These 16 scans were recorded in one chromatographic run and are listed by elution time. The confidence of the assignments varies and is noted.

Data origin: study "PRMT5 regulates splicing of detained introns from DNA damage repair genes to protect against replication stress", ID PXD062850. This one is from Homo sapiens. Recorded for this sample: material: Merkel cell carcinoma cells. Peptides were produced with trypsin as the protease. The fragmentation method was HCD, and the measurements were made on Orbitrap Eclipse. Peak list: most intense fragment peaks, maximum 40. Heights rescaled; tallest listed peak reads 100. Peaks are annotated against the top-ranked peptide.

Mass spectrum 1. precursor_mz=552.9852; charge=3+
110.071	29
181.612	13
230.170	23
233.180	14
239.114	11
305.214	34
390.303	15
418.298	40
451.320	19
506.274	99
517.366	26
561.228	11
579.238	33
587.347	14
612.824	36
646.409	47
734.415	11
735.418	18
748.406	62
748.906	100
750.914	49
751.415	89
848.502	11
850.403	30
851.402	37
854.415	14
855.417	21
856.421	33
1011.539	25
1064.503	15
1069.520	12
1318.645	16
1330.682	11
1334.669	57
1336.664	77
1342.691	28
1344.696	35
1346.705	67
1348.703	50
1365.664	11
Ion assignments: 451.320 [y1] | 1011.539 [y7] | 506.274 [y7^2] | 418.298 [b1] | 517.366 [b2] | 646.409 [b3] | 390.303 [a1] | 561.228 [int. PGSPAE[+21.9819]] | 305.214 [whole tag]
Plausible peptides:
* [+304.2071]-LVEPGSPAEK[+304.2071] + a sodium ion in place of a proton (+21.982 Da) (site open), probability 0.35
Precursor neutral mass: 1655.934 Da

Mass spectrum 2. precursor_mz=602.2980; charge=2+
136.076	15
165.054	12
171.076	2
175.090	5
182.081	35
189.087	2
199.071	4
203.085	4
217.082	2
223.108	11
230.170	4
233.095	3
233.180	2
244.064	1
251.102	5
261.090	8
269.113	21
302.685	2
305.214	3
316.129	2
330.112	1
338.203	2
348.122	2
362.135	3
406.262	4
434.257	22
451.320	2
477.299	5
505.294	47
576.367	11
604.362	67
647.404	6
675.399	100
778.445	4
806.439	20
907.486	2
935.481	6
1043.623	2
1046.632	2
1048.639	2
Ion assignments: 182.081 [y1] | 269.113 [y2] | 434.257 [b1] | 505.294 [b2] | 604.362 [b3] | 675.399 [b4] | 806.439 [b5] | 935.481 [b6] | 251.102 [y2-H2O] | 406.262 [a1] | 477.299 [a2] | 576.367 [a3] | 647.404 [a4] | 778.445 [a5] | 907.486 [a6] | 175.090 [int. AM-CO] | 189.087 [int. ES-CO] | 199.071 [int. ES-H2O] | 203.085 [int. AM] | 217.082 [int. ES] | 233.095 [int. ME-CO] | 261.090 [int. ME] | 330.112 [int. MES-H2O] | 348.122 [int. MES] | 136.076 [Imm-Y] | 305.214 [whole tag]
Plausible peptides:
* [+304.2071]-EAVAMESY, probability 0.99
Modified residues: a TMTpro tag on the N-terminus
Precursor error: +0.1 ppm
Intensity explained: 89%
Backbone bonds with an ion: 7 of 7
Protein: T-complex protein 1 subunit beta (CCT2, P78371)
Location: 432-439
Precursor neutral mass: 1202.581 Da
Order not shown by the fragments: none

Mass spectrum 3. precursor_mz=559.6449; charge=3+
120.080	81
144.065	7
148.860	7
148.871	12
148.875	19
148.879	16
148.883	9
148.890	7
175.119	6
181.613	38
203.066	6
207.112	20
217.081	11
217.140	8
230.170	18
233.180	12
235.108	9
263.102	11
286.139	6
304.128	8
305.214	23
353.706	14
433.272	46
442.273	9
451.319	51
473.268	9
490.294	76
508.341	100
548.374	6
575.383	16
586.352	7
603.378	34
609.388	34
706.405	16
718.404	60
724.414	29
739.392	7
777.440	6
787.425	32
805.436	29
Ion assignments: 451.319 [y1] | 508.341 [y2] | 609.388 [y3] | 724.414 [y4] | 433.272 [b1] | 490.294 [b2] | 603.378 [b3] | 718.404 [b4] | 805.436 [b5] | 706.405 [y4-H2O] | 353.706 [y4-H2O^2] | 473.268 [b2-NH3] | 586.352 [b3-NH3] | 787.425 [b5-H2O] | 575.383 [a3] | 777.440 [a5] | 203.066 [int. DS] | 207.112 [int. SF-CO] | 217.081 [int. DT] | 235.108 [int. SF] | 263.102 [int. FD] | 286.139 [int. GLD] | 120.080 [Imm-F] | 305.214 [whole tag]
Plausible peptides:
* [+304.2071]-QGLDSFDTGK[+304.2071] with an M+1 precursor, probability 0.99
Modified residues: a TMTpro tag on the N-terminus and a TMTpro tag on K10
Intensity explained: 80%
Backbone bonds with an ion: 9 of 9
Protein: Elongin-A (ELOA, Q14241)
Location: 343-352
Precursor neutral mass: 1675.913 Da (M+1 peak)
Order not shown by the fragments: none

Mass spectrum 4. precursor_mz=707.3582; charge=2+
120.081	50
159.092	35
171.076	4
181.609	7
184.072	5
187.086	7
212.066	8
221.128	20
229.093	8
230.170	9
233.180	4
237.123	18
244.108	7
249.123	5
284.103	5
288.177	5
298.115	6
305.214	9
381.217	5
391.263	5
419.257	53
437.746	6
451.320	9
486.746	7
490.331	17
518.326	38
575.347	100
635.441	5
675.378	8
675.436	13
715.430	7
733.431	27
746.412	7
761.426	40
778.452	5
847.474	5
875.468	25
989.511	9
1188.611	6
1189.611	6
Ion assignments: 237.123 [y2] | 419.257 [b1] | 518.326 [b2] | 575.347 [b3] | 761.426 [b4] | 875.468 [b5] | 989.511 [b6] | 391.263 [a1] | 490.331 [a2] | 733.431 [a4] | 847.474 [a5] | 221.128 [int. TF-CO] | 229.093 [int. NN] | 244.108 [int. GW] | 249.123 [int. TF] | 120.081 [Imm-F] | 159.092 [Imm-W] | 305.214 [whole tag]
Plausible peptides:
* [+304.2071]-NVGWNNSTFA, probability 0.99
Modified residues: a TMTpro tag on the N-terminus
Precursor error: +0.7 ppm
Intensity explained: 77%
Backbone bonds with an ion: 7 of 9
Protein: Macrophage migration inhibitory factor (MIF, P14174)
Location: 106-115
Precursor neutral mass: 1412.702 Da
Order not shown by the fragments: S7-T8, F9-A10

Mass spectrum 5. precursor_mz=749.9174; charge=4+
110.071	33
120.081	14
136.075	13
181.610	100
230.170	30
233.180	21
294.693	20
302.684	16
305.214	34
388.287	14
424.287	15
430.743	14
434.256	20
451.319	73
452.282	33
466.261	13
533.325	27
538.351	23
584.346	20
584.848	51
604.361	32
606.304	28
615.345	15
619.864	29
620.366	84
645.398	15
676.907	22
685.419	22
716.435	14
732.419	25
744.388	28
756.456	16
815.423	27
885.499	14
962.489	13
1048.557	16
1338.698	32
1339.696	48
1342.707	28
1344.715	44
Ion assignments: 451.319 [y1] | 294.693 [y2^2] | 645.398 [y3] | 716.435 [y4] | 434.256 [b1] | 533.325 [b2] | 604.361 [b3] | 732.419 [b4] | 1048.557 [b18^2] | 110.071 [Imm-H] | 305.214 [whole tag]
Plausible peptides:
* [+304.2071]-EVAQQAVDADVHAVGISTLAAGHK[+304.2071] with an M+1 precursor, probability 0.90
Modified residues: a TMTpro tag on the N-terminus and a TMTpro tag on K24
Intensity explained: 27%
Backbone bonds with an ion: 9 of 23
Protein: Methylmalonyl-CoA mutase, mitochondrial (MMUT, P22033)
Location: 656-679
Precursor neutral mass: 2995.640 Da (M+1 peak)
Order not shown by the fragments: Q5-T18, L19-A20

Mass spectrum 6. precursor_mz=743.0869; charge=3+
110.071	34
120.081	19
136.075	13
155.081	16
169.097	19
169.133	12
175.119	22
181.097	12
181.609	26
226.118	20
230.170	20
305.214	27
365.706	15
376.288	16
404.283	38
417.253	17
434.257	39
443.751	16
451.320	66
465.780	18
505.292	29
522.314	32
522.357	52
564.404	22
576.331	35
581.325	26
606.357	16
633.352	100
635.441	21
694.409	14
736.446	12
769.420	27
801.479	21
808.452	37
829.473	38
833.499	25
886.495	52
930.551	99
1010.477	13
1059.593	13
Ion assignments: 175.119 [y1] | 522.314 [y4] | 736.446 [y6] | 833.499 [y7] | 417.253 [y7^2] | 930.551 [y8] | 465.780 [y8^2] | 1059.593 [y9] | 434.257 [b1] | 505.292 [b2] | 576.331 [b3] | 633.352 [b4] | 829.473 [b6] | 886.495 [b7] | 801.479 [a6] | 155.081 [int. GP] | 169.097 [int. PA] | 226.118 [int. AGP] | 110.071 [Imm-H] | 305.214 [whole tag]
Plausible peptides:
* [+304.2071]-EAAGPVGPALEPPTLPLHR with an M+1 precursor, probability 0.90
Modified residues: a TMTpro tag on the N-terminus
Intensity explained: 58%
Backbone bonds with an ion: 12 of 18
Protein: Phosphatidylinositol 3-kinase regulatory subunit beta (PIK3R2, O00459)
Location: 200-218
Precursor neutral mass: 2226.239 Da (M+1 peak)
Order not shown by the fragments: P5-V6, P8-L10, T14-L15, P16-H18

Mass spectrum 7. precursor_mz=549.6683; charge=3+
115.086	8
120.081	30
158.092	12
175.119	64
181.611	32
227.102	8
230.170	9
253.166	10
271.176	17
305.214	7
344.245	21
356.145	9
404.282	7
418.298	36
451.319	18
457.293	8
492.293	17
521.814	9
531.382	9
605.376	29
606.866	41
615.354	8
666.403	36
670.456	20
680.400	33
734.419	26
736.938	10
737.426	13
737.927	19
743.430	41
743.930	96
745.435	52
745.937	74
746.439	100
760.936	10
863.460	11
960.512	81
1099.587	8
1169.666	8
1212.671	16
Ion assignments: 175.119 [y1] | 492.293 [y4] | 605.376 [y5] | 734.419 [y6] | 863.460 [y7] | 960.512 [y8] | 615.354 [y10^2] | 418.298 [b1] | 531.382 [b2] | 344.245 [b3^2] | 457.293 [b5^2] | 521.814 [b6^2] | 606.866 [b8^2] | 680.400 [b9^2] | 736.938 [b10^2] | 158.092 [y1-NH3] | 271.176 [y2-NH3] | 1099.587 [y9-NH3] | 1212.671 [y10-NH3] | 670.456 [b3-NH3] | 227.102 [int. PE] | 356.145 [int. PEE] | 120.081 [Imm-F] | 305.214 [whole tag]
Plausible peptides:
* [+304.2071]-ILRPEELGFLR, probability 0.99
Modified residues: a TMTpro tag on the N-terminus
Precursor error: -0.6 ppm
Intensity explained: 50%
Backbone bonds with an ion: 10 of 10
Protein: ATP-dependent RNA helicase DDX18 (DDX18, Q9NVP1)
Location: 529-539
Precursor neutral mass: 1645.983 Da
Order not shown by the fragments: none

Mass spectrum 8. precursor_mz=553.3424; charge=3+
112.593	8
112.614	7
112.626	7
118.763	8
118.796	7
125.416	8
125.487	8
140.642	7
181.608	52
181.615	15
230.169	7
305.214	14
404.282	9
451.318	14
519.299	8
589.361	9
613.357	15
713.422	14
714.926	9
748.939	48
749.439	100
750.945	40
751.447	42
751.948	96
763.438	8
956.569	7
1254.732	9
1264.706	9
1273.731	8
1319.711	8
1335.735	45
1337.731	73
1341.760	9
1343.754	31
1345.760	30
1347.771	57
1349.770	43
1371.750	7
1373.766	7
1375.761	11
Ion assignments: -
Plausible peptides: no peptide assigned
Precursor neutral mass: 1657.005 Da

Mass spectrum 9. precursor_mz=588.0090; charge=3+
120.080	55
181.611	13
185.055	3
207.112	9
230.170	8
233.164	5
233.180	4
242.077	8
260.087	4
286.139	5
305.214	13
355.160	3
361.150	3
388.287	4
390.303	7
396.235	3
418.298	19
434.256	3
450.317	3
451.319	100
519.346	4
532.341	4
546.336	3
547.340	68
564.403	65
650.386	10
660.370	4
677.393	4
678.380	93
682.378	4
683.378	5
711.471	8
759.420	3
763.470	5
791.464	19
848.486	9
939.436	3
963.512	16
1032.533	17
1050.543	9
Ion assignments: 451.319 [y1] | 564.403 [y2] | 711.471 [y3] | 418.298 [b1] | 547.340 [b2] | 678.380 [b3] | 791.464 [b4] | 848.486 [b5] | 963.512 [b6] | 1050.543 [b7] | 660.370 [b3-H2O] | 1032.533 [b7-H2O] | 390.303 [a1] | 519.346 [a2] | 650.386 [a3] | 763.470 [a4] | 242.077 [int. GDS-H2O] | 260.087 [int. GDS] | 286.139 [int. LGD] | 120.080 [Imm-F] | 305.214 [whole tag]
Plausible peptides:
* [+304.2071]-LEMLGDSFLK[+304.2071] with an M+1 precursor, probability 0.99
Modified residues: a TMTpro tag on the N-terminus and a TMTpro tag on K10
Intensity explained: 86%
Backbone bonds with an ion: 9 of 9
Protein: Endoribonuclease Dicer (DICER1, Q9UPY3)
Location: 1315-1324
Precursor neutral mass: 1761.005 Da (M+1 peak)
Order not shown by the fragments: none

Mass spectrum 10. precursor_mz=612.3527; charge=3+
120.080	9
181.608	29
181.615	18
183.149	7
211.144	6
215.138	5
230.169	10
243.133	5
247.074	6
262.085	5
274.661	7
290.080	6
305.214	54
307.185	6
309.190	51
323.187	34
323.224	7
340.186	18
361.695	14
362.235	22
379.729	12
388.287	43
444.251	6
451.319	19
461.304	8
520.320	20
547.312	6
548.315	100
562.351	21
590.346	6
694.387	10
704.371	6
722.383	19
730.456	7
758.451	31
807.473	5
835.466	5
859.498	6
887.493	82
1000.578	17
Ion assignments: 451.319 [y1] | 562.351 [y2] | 722.383 [y3] | 361.695 [y3^2] | 835.466 [y4] | 362.235 [b1] | 548.315 [b2] | 758.451 [b4] | 887.493 [b5] | 1000.578 [b6] | 704.371 [y3-H2O] | 520.320 [a2] | 730.456 [a4] | 859.498 [a5] | 183.149 [int. PL-CO] | 211.144 [int. PL] | 215.138 [int. LE-CO] | 243.133 [int. LE] | 340.186 [int. PLE] | 305.214 [whole tag]
Plausible peptides:
* [+304.2071]-GWPLELLC[+57.0215]E[-18.0106]K[+304.2071], probability 0.60
* [+304.2071]-GWPLELIC[+57.0215]E[-18.0106]K[+304.2071], probability 0.30
The sequence fits with Ile and with Leu.
Precursor neutral mass: 1834.036 Da

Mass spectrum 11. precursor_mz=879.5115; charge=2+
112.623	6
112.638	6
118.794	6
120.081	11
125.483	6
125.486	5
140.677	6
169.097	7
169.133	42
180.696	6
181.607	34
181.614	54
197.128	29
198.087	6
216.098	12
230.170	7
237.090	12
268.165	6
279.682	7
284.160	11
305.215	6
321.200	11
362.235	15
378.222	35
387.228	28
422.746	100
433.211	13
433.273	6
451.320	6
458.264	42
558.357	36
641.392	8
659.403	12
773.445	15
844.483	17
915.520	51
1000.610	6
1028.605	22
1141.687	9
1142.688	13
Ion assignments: 237.090 [y2] | 433.211 [y4] | 362.235 [b1] | 558.357 [b3] | 659.403 [b4] | 773.445 [b5] | 844.483 [b6] | 915.520 [b7] | 1028.605 [b8] | 1141.687 [b9] | 641.392 [b4-H2O] | 1000.610 [a8] | 268.165 [int. APV] | 284.160 [int. PVS] | 305.215 [whole tag]
Plausible peptides:
* [+304.2071]-GPVTNAAILLAPVSM, probability 0.99
Modified residues: a TMTpro tag on the N-terminus
Precursor error: +0.2 ppm
Intensity explained: 33%
Backbone bonds with an ion: 10 of 14
Protein: WD repeat-containing protein 18 (WDR18, Q9BV38)
Location: 311-325
Precursor neutral mass: 1757.008 Da
Order not shown by the fragments: P2-V3, L10-A11, P12-V13, S14-M15

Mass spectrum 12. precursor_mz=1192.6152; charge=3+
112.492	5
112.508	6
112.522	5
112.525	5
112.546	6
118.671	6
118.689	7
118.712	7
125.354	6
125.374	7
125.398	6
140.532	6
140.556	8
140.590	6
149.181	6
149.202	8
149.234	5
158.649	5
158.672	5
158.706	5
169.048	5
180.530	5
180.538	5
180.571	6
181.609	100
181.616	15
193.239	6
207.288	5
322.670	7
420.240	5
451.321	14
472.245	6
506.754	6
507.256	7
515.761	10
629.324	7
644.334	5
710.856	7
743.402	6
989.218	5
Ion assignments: 451.321 [y1] | 420.240 [b1] | 644.334 [b3] | 322.670 [b3^2] | 743.402 [b4] | 472.245 [b6^2] | 515.761 [b7^2] | 629.324 [b9^2] | 710.856 [b10^2] | 506.754 [b7-H2O^2] | 507.256 [b7-H2O^2+i]
Plausible peptides:
* [+304.2071]-DHSVAESLNYVASWNMSMLQTQDLVK[+304.2071] with an M+1 precursor, probability 0.90
Modified residues: a TMTpro tag on the N-terminus and a TMTpro tag on K26
Intensity explained: 23%
Backbone bonds with an ion: 8 of 25
Protein: Delta(3,5)-Delta(2,4)-dienoyl-CoA isomerase, mitochondrial (ECH1, Q13011)
Location: 284-309
Precursor neutral mass: 3574.824 Da (M+1 peak)
Order not shown by the fragments: H2-S3, A5-E6, L8-N9, V11-V25

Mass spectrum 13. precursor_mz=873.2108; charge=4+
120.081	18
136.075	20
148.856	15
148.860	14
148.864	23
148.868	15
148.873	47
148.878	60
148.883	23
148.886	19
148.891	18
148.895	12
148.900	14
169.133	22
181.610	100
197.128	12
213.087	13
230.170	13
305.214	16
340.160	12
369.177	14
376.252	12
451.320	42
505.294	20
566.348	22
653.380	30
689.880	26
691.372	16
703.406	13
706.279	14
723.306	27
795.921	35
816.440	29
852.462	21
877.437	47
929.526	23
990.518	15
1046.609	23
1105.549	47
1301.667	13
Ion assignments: 451.320 [y1] | 566.348 [y2] | 653.380 [y3] | 816.440 [y4] | 929.526 [y5] | 376.252 [b1] | 505.294 [b2] | 691.372 [b3] | 877.437 [b5] | 990.518 [b6] | 1105.549 [b7] | 1301.667 [b9] | 340.160 [int. PQN] | 136.075 [Imm-Y] | 305.214 [whole tag]
Plausible peptides:
* [+304.2071]-AEWADIDPVPQNDGPNPVVQIIYSDK[+304.2071] with an M+1 precursor, probability 0.85
Modified residues: a TMTpro tag on the N-terminus and a TMTpro tag on K26
Intensity explained: 37%
Backbone bonds with an ion: 12 of 25
Protein: Protein farnesyltransferase/geranylgeranyltransferase type-1 subunit alpha (FNTA, P49354)
Location: 70-95
Precursor neutral mass: 3488.814 Da (M+1 peak)
Order not shown by the fragments: A4-D5, P8-V9, P10-I21

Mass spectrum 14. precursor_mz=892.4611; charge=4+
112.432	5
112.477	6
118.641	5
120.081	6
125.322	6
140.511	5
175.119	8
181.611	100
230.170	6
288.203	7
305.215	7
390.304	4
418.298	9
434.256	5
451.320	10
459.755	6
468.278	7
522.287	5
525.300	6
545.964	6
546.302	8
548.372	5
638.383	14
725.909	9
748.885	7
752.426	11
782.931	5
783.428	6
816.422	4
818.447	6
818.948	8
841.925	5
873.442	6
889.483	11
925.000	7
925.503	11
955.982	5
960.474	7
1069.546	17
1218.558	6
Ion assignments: 175.119 [y1] | 288.203 [y2] | 816.422 [y8] | 873.442 [y9] | 960.474 [y10] | 1218.558 [y12] | 418.298 [b1] | 725.909 [b10^2] | 782.931 [b11^2] | 818.447 [b12^2] | 889.483 [b14^2] | 925.000 [b15^2] | 390.304 [a1] | 305.215 [whole tag] | 783.428 [b11^2+i] | 818.948 [b12^2+i] | 925.503 [b15^2+i]
Plausible peptides:
* [+304.2071]-LPPPRPEDMLNAAAALDSALEESGPGSTGELR with an M+1 precursor, probability 0.90
Modified residues: a TMTpro tag on the N-terminus
Intensity explained: 32%
Backbone bonds with an ion: 12 of 31
Protein: Uncharacterized protein C14orf93 (C14orf93, Q9H972)
Location: 246-277
Precursor neutral mass: 3565.815 Da (M+1 peak)
Order not shown by the fragments: P2-L10, L16-L20, P25-E30

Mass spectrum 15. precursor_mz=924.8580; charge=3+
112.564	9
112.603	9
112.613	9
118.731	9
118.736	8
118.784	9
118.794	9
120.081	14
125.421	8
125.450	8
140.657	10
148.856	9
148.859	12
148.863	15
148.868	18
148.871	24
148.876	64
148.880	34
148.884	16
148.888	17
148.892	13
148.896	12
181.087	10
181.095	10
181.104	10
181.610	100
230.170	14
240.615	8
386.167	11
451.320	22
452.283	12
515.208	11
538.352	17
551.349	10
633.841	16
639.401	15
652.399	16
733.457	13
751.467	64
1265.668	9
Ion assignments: 451.320 [y1] | 538.352 [y2] | 639.401 [y3] | 452.283 [b1] | 551.349 [b2] | 652.399 [b3] | 751.467 [b4] | 1265.668 [b9] | 733.457 [b4-H2O] | 386.167 [int. PSSN] | 515.208 [int. PSSNE] | 120.081 [Imm-F]
Plausible peptides:
* [+304.2071]-FVTVPSSNEVVTN[+0.9840]LEVLTSK[+304.2071], probability 0.70
* [+304.2071]-FVTVPSSNEVVTNLEVLTSK[+304.2071] with an M+1 precursor, probability 0.15
* [+304.2071]-FVTVPSSN[+0.9840]EVVTNLEVLTSK[+304.2071], probability 0.10
The 1 Da shift has two readings: isotope or deamidation.
Protein: Spatacsin (SPG11, Q96JI7)
Location: 1964-1983
Precursor neutral mass: 2771.552 Da

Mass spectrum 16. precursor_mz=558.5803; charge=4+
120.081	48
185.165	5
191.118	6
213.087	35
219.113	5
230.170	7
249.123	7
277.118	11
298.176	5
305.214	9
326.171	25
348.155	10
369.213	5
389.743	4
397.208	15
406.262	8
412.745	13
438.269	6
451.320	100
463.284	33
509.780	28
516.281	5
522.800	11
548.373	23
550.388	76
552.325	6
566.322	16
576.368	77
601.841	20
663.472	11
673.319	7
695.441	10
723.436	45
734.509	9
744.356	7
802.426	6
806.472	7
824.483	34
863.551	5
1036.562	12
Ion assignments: 451.320 [y1] | 550.388 [y2] | 663.472 [y3] | 734.509 [y4] | 863.551 [y5] | 406.262 [b1] | 463.284 [b2] | 576.368 [b3] | 723.436 [b4] | 824.483 [b5] | 1036.562 [b7] | 806.472 [b5-H2O] | 548.373 [a3] | 695.441 [a4] | 191.118 [int. AF-CO] | 213.087 [int. PD] | 219.113 [int. AF] | 249.123 [int. FT] | 277.118 [int. FE] | 326.171 [int. PDL] | 348.155 [int. AFE] | 397.208 [int. PDLA] | 673.319 [int. PDLAFE] | 120.081 [Imm-F] | 305.214 [whole tag]
Plausible peptides:
* [+304.2071]-TGLFTPDLAFEAIVK[+304.2071] with an M+1 precursor, probability 0.99
Modified residues: a TMTpro tag on the N-terminus and a TMTpro tag on K15
Intensity explained: 81%
Backbone bonds with an ion: 11 of 14
Protein: Dynamin-2 (DNM2, P50570)
Location: 400-414
Precursor neutral mass: 2230.292 Da (M+1 peak)
Order not shown by the fragments: P6-D7, L8-F10